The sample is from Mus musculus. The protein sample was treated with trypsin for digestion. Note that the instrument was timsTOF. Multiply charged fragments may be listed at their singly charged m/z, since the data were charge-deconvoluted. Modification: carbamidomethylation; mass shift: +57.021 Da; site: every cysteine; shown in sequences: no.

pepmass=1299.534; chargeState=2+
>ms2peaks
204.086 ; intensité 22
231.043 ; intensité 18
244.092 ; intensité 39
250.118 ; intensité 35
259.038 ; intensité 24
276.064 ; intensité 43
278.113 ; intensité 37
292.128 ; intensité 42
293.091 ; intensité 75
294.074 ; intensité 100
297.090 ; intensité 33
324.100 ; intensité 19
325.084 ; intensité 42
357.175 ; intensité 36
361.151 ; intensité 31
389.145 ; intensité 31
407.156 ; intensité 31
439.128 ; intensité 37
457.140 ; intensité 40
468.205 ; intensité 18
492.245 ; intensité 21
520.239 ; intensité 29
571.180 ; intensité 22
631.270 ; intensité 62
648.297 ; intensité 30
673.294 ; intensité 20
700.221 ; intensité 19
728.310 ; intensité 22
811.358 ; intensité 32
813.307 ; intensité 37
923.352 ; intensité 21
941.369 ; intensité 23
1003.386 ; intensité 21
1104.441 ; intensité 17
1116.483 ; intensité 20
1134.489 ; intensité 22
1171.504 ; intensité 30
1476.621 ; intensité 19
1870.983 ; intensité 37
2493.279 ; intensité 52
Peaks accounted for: 294.074 (y2), 276.064 (y2-H2O), 457.140 (y3), 813.307 (y6), 439.128 (y3-H2O), 357.175 (internal LEN), 389.145 (internal ENY-H2O), 407.156 (internal ENY), 361.151 (internal SIC), 520.239 (internal LENY), 941.369 (y7), 571.180 (y4), 1134.489 (b10), 492.245 (internal SLYQ), 1003.386 (b9-H2O), 923.352 (y7-H2O), 673.294 (b6), 1116.483 (b10-H2O), 1476.621 (b13-H2O), 700.221 (y5), 1104.441 (y8)
Leading candidate: GIVDQCCTSICSLYQLENYCN[+0.9840]
Estimated probability: 65%
Not ruled out: GIVDQCCTSICSLYQLEN[+0.9840]YCN, probability 20%
These differ only in where the modification sits.